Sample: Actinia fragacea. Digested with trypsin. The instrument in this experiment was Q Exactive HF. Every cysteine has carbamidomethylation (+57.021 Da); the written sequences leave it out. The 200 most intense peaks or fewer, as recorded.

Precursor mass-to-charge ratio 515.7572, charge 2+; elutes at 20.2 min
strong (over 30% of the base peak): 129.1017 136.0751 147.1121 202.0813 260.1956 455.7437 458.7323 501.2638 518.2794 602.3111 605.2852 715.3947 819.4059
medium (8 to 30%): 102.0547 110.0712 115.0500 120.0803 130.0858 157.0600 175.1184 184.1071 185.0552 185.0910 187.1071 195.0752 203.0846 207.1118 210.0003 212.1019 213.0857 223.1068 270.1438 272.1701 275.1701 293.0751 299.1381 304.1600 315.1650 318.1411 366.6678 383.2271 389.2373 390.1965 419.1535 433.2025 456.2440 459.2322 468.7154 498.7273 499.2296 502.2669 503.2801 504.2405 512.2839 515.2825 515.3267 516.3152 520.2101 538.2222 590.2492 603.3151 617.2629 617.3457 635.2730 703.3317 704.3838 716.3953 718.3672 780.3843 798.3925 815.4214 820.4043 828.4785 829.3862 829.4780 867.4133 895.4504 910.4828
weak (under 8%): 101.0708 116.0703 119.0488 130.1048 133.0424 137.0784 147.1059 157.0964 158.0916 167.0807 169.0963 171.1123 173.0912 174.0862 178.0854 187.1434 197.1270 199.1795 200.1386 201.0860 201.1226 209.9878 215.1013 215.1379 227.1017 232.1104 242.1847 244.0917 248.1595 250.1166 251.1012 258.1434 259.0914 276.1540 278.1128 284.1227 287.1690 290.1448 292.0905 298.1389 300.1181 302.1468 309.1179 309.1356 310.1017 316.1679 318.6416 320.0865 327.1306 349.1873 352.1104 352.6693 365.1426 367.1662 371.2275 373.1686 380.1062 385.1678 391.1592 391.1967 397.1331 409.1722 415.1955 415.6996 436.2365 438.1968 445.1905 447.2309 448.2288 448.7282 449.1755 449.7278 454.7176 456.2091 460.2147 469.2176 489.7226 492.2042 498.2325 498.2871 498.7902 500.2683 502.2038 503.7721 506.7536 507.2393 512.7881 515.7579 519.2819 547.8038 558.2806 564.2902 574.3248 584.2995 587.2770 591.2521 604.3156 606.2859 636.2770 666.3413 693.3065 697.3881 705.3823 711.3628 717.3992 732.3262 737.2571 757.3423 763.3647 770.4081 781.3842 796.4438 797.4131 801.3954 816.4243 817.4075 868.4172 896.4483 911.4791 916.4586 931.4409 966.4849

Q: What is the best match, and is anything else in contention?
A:
- NPDSVEELK (0.99)

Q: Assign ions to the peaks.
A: 147.11 = y1, 260.20 = y2, 389.24 = y3, 518.28 = y4, 617.35 = y5, 704.38 = y6, 819.41 = y7, 916.46 = y8, 458.73 = y8++, 212.10 = b2, 327.13 = b3, 129.10 = y1-H2O, 130.09 = y1-NH3, 242.18 = y2-H2O, 371.23 = y3-H2O, 500.27 = y4-H2O, 801.40 = y7-H2O, 449.73 = y8-H2O++, 195.08 = b2-NH3, 309.12 = b3-H2O, 310.10 = b3-NH3, 397.13 = b4-NH3, 184.11 = a2, 506.75 = p-H2O++, 507.24 = p-NH3++, 300.12 = internal-PDS, 445.19 = internal-SVEE, 102.05 = imm(E), 130.10 = y1-H2O 13C, 459.23 = y8++ 13C, 519.28 = y4 13C, 705.38 = y6 13C, 820.40 = y7 13C
Likely interfering peptide: EAEHAPPPLTAEER (3+), giving 175.12 = y1, 201.09 = b2, 304.16 = y2, 433.20 = y3, 504.24 = y4, 538.22 = b5, 605.29 = y5, 635.27 = b6, 718.37 = y6, 732.33 = b7, 815.42 = y7